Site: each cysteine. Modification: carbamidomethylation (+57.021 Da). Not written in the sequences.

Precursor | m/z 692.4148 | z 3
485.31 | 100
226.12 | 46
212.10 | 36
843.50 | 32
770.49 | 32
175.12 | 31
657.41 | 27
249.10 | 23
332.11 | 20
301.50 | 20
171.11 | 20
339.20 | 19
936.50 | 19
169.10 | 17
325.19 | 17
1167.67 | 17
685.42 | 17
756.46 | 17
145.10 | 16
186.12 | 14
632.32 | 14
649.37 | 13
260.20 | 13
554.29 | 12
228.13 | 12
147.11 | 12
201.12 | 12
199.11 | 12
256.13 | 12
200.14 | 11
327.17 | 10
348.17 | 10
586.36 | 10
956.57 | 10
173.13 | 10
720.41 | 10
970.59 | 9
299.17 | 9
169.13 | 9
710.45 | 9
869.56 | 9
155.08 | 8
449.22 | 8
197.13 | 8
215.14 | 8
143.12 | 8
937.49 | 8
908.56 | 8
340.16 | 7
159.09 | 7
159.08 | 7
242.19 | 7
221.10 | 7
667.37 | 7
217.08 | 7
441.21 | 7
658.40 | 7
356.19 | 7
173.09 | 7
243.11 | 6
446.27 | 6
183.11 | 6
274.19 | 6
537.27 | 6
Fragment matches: 147.11 (y(1) +K), 260.20 (y(2) +L), 485.31 (y(4) +PQ), 685.42 (y(6) +SI), 756.46 (y(7) +A), 843.50 (y(8) +S), 956.57 (y(9) +I), 1167.67 (y(11) +PN), 199.11 (b(2) +TP), 256.13 (b(3) +G), 327.17 (b(4) +A), 441.21 (b(5) +N), 554.29 (b(6) +I), 667.37 (b(7) +I), 908.56 (b(9) +KL), 242.19 (y(2)-H2O), 537.27 (b(6)-NH3), 649.37 (b(7)-H2O), 446.27 (b(9)-NH3²⁺), 171.11 (a(2)), 228.13 (a(3)), 226.12 (internal PGA), 243.11 (internal GAN), 325.19 (internal LPN), 339.20 (internal IPQ), 340.16 (internal PGAN), 356.19 (internal GANI)
ID: TPGANIIKLPNISASIPQLK
Conf.: 0.99
Elemental formula: C94H163N25O27
Cleavages seen: 14 of 19
Neutral mass: 2074.223 Da
Order not fixed by the main ion series: T1-P2, K8-L9, P10-N11, S15-I16, P17-Q18

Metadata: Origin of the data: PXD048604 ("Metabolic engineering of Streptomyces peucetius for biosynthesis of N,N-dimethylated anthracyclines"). The origin of the sample is Streptomyces peucetius subsp. caesius. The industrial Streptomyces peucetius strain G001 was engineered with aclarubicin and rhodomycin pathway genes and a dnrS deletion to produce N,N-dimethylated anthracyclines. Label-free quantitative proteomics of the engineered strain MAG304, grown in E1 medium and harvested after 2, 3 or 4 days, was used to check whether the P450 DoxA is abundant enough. The protease here was trypsin. Spectra from Q Exactive HF, fragmentation method HCD.